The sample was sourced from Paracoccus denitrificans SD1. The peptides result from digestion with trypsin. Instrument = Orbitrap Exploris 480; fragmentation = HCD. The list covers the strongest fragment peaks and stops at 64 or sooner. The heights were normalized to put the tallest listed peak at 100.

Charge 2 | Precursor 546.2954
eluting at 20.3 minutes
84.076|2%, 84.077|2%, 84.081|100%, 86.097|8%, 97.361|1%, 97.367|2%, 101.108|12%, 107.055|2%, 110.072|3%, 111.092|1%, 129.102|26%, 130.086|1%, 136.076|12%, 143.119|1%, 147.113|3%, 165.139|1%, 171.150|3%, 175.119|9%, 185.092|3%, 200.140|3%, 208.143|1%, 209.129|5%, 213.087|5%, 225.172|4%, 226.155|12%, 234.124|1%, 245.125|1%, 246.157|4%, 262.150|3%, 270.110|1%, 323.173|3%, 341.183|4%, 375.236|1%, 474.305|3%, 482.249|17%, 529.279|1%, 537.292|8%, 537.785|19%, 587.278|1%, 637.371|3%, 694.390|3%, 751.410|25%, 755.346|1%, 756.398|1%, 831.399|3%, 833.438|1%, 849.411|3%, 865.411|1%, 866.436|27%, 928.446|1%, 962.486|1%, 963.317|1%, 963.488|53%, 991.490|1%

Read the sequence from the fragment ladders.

Precursor neutral mass is 1090.576 Da (m/z 546.2954, charge state 2+).

y ladder (C-terminus first), start = water + proton (19.018):
y1 175.119: +156.101 = R
y2 262.150: +87.031 = S
y3 375.236: +113.086 = L/I
y4 474.305: +99.069 = V
y5 637.371: +163.066 = Y
y6 694.390: +57.019 = G
y7 751.410: +57.020 = G
y8 866.436: +115.026 = D
y9 963.488: +97.052 = P
Last y -> MH+ (whole peptide): 128.10 = K

b series, read from the N-terminus, beginning at a proton (1.007):
b2 226.155: +225.148 = a gap (could be K + P, in either order)
b3 341.183: +115.028 = D

Spectrum assigned to KPDGGYVLSR (calc. 1090.577 Da). The mass differences alone cannot distinguish L from I.

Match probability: 99%
What each peak is: y1 175.119, y2 262.150, y3 375.236, y4 474.305, y5 637.371, y6 694.390, y7 751.410, y8 866.436, y9 963.488, y9 2+ 482.249, b2 226.155, b3 341.183, y2-NH3 245.125, y8-NH3 849.411, b2-H2O 208.143, b2-NH3 209.129, b3-H2O 323.173, a1 101.108, precursor-H2O 2+ 537.292, precursor-NH3 2+ 537.785, int PD-CO 185.092, int PD 213.087, int PDG 270.110, K-NH3 immonium 84.081, L/I immonium 86.097, Y immonium 136.076